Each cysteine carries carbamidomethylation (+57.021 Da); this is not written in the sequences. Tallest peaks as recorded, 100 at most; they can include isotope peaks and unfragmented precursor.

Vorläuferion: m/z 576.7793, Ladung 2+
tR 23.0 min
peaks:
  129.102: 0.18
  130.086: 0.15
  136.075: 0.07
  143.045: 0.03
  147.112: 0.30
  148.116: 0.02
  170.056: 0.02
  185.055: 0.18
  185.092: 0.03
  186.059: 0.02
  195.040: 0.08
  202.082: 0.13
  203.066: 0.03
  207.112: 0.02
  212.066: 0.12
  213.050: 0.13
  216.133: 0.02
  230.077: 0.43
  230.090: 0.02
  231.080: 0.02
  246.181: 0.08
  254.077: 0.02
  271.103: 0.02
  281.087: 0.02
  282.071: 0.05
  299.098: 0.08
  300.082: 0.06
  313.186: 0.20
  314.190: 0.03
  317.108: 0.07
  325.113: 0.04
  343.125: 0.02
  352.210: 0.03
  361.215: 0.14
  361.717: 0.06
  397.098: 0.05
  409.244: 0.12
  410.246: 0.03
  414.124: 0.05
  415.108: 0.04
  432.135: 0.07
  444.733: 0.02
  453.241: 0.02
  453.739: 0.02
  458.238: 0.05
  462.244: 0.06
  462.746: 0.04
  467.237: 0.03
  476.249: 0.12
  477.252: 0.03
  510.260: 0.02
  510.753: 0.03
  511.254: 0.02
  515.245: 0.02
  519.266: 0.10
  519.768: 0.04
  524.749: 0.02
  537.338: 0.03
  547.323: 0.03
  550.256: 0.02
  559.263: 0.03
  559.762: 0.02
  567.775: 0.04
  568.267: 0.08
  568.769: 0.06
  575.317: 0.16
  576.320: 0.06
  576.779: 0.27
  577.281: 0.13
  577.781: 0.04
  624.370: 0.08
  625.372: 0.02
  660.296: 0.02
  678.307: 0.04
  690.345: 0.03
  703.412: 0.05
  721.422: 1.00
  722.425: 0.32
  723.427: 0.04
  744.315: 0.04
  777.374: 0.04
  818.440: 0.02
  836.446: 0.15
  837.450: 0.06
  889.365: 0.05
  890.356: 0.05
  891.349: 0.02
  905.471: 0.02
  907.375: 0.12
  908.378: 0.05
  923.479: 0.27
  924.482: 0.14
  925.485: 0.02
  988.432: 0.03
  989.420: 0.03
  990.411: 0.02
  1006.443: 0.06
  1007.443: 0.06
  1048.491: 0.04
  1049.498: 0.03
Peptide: DNSDPSKYVK
Reliability: 0.99
Also possible: none
Calculated monoisotopic mass: 1151.5459 Da
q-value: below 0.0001
Protein's organism: Flavobacterium johnsoniae
Neutral mass: 1151.544 Da
Stretches of unproven order: none
Annotated peaks:
129.102  y1-H2O
130.086  y1-NH3
136.075  Y immonium
147.112  y1
148.116  y1 isotope
185.055  int SD-H2O
185.092  int PS
186.059  int SD-H2O isotope
202.082  a2
203.066  int SD
212.066  b2-H2O
213.050  b2-NH3
216.133  int SK
230.077  b2
231.080  b2 isotope
246.181  y2
299.098  b3-H2O
300.082  b3-NH3
313.186  int PSK
314.190  int PSK isotope
317.108  b3
352.210  y6-H2O++
361.215  y6++
361.717  y6++ isotope
409.244  y3
410.246  y3 isotope
414.124  b4-H2O
415.108  b4-NH3
432.135  b4
453.241  y8-H2O++
462.244  y8++
462.746  y8++ isotope
476.249  int PSKY
477.252  int PSKY isotope
510.260  y9-H2O++
510.753  y9-NH3++
511.254  y9-NH3++ isotope
519.266  y9++
519.768  y9++ isotope
537.338  y4
567.775  parent-H2O++
568.267  parent-NH3++
568.769  parent-NH3++ isotope
575.317  int PSKYV
576.320  int PSKYV isotope
576.779  parent++
577.281  parent++ isotope
577.781  parent++ 2nd isotope
624.370  y5
625.372  y5 isotope
703.412  y6-H2O
721.422  y6
722.425  y6 isotope
723.427  y6 2nd isotope
744.315  b7
818.440  y7-H2O
836.446  y7
837.450  y7 isotope
889.365  b8-H2O
890.356  b8-NH3
905.471  y8-H2O
907.375  b8
908.378  b8 isotope
923.479  y8
924.482  y8 isotope
925.485  y8 2nd isotope
988.432  b9-H2O
989.420  b9-NH3
1006.443  b9
1007.443  b9 isotope

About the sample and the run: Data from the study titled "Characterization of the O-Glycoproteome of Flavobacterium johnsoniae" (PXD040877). The sample comes from Flavobacterium johnsoniae UW101. Conditions of this sample: strain: UW101; extract: SDS-PAGE gel bands, trypsin digest. The peptides result from digestion with trypsin. The mass spectrometer was Orbitrap Fusion Lumos.